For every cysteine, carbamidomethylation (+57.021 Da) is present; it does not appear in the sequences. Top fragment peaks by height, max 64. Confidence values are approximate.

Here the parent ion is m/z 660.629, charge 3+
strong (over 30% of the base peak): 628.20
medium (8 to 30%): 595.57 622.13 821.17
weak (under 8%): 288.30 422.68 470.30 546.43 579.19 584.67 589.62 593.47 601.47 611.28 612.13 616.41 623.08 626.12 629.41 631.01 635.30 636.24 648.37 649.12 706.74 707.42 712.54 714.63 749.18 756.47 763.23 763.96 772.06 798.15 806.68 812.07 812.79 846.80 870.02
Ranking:
1. LKDLSAS[Phospho]QDS[Phospho]TKEELR: speculative, 35%
2. LKDLS[Phospho]ASQDS[Phospho]TKEELR: speculative, 35%
3. LKDLSAS[Phospho]QDST[Phospho]KEELR: speculative, 10%
4. LKDLS[Phospho]ASQDST[Phospho]KEELR: speculative, 10%
Measured neutral mass: 1978.865 Da
Ions assigned (best match):
| m/z | ion |
|---|---|
| 628.20 | prec-H3PO4^3 |
| 821.17 | y14-H3PO4^2 |
| 798.15 | b14-H3PO4^2 |
| 870.02 | y14^2 |
| 706.74 | y12-H3PO4^2 |
| 288.30 | y2 |

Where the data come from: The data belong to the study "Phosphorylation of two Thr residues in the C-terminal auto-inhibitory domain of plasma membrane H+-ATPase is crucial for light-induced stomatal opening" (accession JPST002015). The sample analysed here came from Arabidopsis thaliana. The sample: material: guard cell protoplasts; extract: phosphopeptides (HAMMOC enrichment). The digest was prepared with trypsin. Recorded on LTQ Orbitrap. Low-resolution MS/MS; allow 0.5 m/z on fragment masses.